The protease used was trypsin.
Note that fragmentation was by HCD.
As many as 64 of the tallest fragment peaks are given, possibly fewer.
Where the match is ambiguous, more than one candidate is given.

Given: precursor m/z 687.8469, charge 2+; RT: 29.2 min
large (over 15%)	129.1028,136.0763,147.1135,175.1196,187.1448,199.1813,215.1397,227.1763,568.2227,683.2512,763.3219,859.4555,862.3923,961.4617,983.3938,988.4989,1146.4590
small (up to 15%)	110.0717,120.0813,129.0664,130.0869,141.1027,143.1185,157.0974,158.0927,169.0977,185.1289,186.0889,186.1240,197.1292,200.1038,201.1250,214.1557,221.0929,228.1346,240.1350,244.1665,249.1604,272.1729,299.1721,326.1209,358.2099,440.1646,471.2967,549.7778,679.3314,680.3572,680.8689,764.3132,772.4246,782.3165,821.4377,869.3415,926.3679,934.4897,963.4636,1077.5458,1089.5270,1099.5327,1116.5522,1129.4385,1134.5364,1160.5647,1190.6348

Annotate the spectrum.
ion	m/z
y1-NH3	158.0927
y1	175.1196
a2	187.1448
b2-H2O	197.1292
b2	215.1397
p-NH3^2+	679.3314
y7	763.3219
y8	862.3923
y9	961.4617
y10	1089.5270
y11	1160.5647

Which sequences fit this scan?
TLAQVVGSEDEAR - 0.99

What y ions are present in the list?
y1, y7, y8, y9, y10 and y11.

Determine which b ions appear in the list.
b2.

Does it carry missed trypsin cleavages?
No site was missed.